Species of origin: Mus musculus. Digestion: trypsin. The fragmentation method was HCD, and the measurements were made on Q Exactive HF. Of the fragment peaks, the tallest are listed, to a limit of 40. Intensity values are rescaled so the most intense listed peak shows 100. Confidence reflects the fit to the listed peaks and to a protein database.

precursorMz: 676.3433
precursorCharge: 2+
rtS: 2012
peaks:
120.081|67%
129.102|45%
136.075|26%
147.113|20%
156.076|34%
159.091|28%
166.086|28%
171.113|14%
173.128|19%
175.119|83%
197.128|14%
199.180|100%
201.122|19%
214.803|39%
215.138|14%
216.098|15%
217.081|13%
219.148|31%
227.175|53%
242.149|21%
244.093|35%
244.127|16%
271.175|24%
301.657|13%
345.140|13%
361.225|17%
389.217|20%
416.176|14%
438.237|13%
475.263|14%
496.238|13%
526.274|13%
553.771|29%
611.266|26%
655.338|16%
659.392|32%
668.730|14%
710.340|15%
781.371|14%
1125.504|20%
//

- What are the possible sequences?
  * LLTDQAVDKDSF: very high

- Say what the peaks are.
  immonium F 120.081, y1 166.086, a2 199.180, b2 227.175, internal TDQ 345.140, internal TDQA 416.176, y4 496.238, y5 611.266, y6 710.340, y7 781.371, y10 1125.504

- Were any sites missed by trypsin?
  Number missed: 1, directly after K9.

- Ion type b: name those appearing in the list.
  b2.

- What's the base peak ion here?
  At m/z 199.180: a2, corresponding to the first 2 residues (LL), charge 1+, minus CO.

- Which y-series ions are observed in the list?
  y1, y4, y5, y6, y7 and y10.